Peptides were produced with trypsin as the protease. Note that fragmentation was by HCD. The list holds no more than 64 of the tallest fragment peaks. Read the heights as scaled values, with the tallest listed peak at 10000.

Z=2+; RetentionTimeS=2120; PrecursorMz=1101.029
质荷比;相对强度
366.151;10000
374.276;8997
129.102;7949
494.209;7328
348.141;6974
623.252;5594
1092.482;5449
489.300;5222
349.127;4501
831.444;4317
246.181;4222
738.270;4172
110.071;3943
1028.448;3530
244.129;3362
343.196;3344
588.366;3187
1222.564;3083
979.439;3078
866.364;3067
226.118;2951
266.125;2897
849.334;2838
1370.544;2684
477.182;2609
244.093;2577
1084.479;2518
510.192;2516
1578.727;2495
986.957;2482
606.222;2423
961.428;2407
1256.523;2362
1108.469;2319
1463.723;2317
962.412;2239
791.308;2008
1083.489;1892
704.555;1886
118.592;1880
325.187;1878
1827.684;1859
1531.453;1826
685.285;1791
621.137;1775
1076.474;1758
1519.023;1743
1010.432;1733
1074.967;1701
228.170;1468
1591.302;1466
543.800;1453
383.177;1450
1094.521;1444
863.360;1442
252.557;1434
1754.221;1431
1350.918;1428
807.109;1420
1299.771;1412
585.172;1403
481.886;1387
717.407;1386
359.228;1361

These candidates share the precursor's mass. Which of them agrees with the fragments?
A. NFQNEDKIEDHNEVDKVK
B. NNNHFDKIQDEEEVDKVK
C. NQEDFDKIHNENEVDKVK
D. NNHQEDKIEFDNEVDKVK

Answer: D

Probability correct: 99%
Marked peaks: 110.071 Imm-H, 129.102 y1-H2O, 228.170 y2-H2O, 244.093 int NE, 244.129 int DK, 246.181 y2, 266.125 int HQ, 343.196 int VDK, 348.141 b3-H2O, 349.127 b3-NH3, 366.151 b3, 374.276 y3, 477.182 b4-NH3, 489.300 y4, 494.209 b4, 510.192 int HQED, 588.366 y5, 606.222 b5-NH3, 623.252 b5, 717.407 y6, 738.270 b6, 831.444 y7, 849.334 b7-NH3, 866.364 b7, 961.428 b8-H2O, 962.412 b8-NH3, 979.439 b8, 1222.564 y10